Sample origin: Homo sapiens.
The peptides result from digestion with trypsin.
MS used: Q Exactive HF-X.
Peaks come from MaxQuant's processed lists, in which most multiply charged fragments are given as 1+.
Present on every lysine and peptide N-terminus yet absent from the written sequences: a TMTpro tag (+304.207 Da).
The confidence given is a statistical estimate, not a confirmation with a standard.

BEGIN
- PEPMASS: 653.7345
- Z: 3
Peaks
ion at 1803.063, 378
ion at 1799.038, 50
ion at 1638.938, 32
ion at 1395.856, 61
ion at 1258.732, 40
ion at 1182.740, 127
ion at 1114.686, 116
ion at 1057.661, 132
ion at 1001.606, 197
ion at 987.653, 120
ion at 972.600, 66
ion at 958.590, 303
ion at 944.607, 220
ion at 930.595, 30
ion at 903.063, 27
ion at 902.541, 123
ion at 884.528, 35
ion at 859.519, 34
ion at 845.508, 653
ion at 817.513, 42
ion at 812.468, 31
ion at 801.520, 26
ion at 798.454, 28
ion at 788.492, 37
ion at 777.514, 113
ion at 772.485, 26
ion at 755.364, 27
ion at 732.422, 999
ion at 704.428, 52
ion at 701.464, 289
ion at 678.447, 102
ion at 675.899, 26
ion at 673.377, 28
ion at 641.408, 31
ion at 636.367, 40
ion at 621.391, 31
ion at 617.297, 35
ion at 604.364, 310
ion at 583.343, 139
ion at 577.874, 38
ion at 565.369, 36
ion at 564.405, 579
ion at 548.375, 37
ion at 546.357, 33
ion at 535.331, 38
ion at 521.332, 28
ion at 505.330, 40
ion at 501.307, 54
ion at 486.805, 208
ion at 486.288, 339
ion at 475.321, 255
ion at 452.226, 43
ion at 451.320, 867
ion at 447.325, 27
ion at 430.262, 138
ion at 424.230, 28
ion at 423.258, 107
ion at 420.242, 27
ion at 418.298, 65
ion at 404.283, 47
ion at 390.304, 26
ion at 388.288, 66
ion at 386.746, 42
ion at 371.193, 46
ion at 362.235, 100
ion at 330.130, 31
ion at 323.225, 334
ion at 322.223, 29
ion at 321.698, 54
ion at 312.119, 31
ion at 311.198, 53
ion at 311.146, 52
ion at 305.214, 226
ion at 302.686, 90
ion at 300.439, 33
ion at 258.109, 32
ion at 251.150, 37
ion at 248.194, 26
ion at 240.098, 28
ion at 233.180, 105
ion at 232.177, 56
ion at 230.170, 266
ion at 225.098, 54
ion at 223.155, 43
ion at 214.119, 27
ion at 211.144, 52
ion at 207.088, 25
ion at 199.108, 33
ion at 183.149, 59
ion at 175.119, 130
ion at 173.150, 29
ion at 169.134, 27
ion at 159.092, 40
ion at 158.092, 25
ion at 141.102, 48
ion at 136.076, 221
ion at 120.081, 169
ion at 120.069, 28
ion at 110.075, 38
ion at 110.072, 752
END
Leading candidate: GLEQLLVGGSHLK
Chance of being right: 99%
Calculated mass: 1958.1810 Da
Precursor mass error: +0.3 ppm
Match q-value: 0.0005
Source protein: Collagen alpha-1(VI) chain (COL6A1, P12109)
Residues: 136-148
Organism: Homo sapiens
Precursor neutral mass: 1958.182 Da
Fragment matches: 732.422 -> b4, 451.320 -> y1, 110.072 -> Imm-H, 845.508 -> b5, 564.405 -> y2, 604.364 -> b3, 958.590 -> b6, 701.464 -> y3, 475.321 -> b2, 305.214 -> whole tag, 1001.606 -> y7, 1057.661 -> b7, 902.541 -> y6, 1114.686 -> b8, 423.258 -> y5^2, 362.235 -> b1, 501.307 -> y7^2, 225.098 -> int SH, 704.428 -> a4, 371.193 -> int LEQ, 223.155 -> int HL-CO, 817.513 -> a5, 1258.732 -> b10, 251.150 -> int HL, 788.492 -> y4, 884.528 -> y6-H2O, 258.109 -> int EQ, 930.595 -> a6, 240.098 -> int EQ-H2O, 214.119 -> int VGG, 447.325 -> a2, 207.088 -> int SH-H2O